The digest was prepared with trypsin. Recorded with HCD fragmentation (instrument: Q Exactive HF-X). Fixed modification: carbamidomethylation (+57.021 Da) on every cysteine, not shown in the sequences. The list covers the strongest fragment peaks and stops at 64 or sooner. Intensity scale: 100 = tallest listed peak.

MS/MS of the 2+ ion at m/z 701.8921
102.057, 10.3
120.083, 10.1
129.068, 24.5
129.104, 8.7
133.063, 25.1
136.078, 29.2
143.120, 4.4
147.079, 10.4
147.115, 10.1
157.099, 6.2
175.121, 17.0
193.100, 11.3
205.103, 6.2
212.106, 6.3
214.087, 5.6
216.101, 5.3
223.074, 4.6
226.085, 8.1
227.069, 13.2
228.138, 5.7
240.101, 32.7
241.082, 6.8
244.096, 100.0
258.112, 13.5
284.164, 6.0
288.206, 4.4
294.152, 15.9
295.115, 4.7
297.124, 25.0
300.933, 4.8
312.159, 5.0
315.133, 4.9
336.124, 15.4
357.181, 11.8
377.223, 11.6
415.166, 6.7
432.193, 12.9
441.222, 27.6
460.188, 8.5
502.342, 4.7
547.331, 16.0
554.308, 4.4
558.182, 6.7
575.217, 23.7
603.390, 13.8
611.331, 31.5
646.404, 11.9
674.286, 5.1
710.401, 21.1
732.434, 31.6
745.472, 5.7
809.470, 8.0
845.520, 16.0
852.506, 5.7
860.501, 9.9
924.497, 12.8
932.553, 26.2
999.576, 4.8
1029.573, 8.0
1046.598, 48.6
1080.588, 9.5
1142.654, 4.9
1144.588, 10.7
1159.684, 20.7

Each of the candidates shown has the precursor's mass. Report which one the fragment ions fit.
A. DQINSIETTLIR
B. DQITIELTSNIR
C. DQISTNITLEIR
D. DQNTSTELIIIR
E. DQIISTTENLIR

A (DQINSIETTLIR).

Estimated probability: 99%
Marked peaks:
| m/z | ion |
|---|---|
| 175.121 | y1 +R |
| 288.206 | y2 +I |
| 502.342 | y4 +TL |
| 603.390 | y5 +T |
| 732.434 | y6 +E |
| 845.520 | y7 +I |
| 932.553 | y8 +S |
| 1046.598 | y9 +N |
| 1159.684 | y10 +I |
| 244.096 | b2 +DQ |
| 357.181 | b3 +I |
| 1029.573 | y9-17 |
| 1142.654 | y10-17 |
| 226.085 | b2-18 |
| 227.069 | b2-17 |
| 216.101 | a2 |
| 102.057 | immonium E |